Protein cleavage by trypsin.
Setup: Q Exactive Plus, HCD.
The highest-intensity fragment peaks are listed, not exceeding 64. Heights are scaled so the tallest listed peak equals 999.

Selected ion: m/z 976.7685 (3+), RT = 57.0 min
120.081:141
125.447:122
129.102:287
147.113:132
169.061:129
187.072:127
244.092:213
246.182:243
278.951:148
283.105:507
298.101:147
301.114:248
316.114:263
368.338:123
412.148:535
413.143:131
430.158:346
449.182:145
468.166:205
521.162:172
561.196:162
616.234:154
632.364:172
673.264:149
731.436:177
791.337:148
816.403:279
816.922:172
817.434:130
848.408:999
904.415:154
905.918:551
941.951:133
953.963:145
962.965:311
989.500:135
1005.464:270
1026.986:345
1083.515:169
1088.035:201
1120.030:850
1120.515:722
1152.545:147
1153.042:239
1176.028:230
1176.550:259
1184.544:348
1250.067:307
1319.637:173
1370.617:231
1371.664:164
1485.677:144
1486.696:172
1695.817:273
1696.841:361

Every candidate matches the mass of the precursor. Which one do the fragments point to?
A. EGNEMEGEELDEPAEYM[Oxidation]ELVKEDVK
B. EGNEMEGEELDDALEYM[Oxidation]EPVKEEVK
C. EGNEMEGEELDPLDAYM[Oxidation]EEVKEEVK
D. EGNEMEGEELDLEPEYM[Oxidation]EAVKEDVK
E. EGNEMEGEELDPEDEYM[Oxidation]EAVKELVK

C, that is, EGNEMEGEELDPLDAYM[Oxidation]EEVKEEVK.

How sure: 0.90
Peak annotations: y1 at 147.113, y2 at 246.182, y5 at 632.364, y6 at 731.436, y8 at 989.500, y12 at 1485.677, y14 at 1695.817, y14²⁺ at 848.408, y15²⁺ at 905.918, y17²⁺ at 1026.986, y19²⁺ at 1120.030, y20²⁺ at 1184.544, y21²⁺ at 1250.067, b2 at 187.072, b3 at 301.114, b4 at 430.158, b5 at 561.196, y1-H2O at 129.102, y16-NH3²⁺ at 953.963, y20-CH4SO²⁺ at 1152.545, y20-NH3²⁺ at 1176.028, b2-H2O at 169.061, b3-H2O at 283.105, b4-H2O at 412.148, internal NE at 244.092, internal EGE at 316.114, y20-CH4SO²⁺ M+1 at 1153.042